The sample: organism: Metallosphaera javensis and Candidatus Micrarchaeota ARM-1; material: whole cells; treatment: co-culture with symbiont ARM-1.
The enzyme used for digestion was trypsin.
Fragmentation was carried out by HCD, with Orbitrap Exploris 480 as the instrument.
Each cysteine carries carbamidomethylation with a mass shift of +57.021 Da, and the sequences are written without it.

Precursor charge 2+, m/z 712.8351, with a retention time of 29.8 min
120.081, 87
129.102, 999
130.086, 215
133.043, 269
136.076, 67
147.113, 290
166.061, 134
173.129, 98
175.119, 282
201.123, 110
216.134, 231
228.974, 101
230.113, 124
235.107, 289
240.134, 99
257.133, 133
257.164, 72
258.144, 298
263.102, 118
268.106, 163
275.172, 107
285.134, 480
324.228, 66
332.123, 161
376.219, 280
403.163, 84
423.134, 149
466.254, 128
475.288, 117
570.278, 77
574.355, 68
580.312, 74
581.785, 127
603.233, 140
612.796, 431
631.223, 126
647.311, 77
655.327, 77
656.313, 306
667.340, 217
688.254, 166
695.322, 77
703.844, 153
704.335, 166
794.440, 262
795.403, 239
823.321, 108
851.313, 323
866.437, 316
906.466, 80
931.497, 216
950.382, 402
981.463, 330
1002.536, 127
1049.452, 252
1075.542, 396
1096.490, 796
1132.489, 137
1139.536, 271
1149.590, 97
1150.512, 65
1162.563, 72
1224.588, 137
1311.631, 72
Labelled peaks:
147.113	y1
275.172	y2
376.219	y3
475.288	y4
574.355	y5
794.440	y7
931.497	y8
466.254	y8++
1002.536	y9
1162.563	y10
581.785	y10++
655.327	y11++
263.102	b2
423.134	b3
631.223	b5
688.254	b6
851.313	b7
950.382	b8
1049.452	b9
129.102	y1-H2O
130.086	y1-NH3
258.144	y2-NH3
1132.489	b10-H2O
235.107	a2
603.233	a5
823.321	a7
120.081	imm(F)
133.043	imm(C(cam))
136.076	imm(Y)
Match: DFCAHGYVVTQK (confident)
Mods: only the fixed ones; Matched intensity: 47%; Cleavages seen: 11 of 11; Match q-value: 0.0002; Measured neutral mass: 1423.656 Da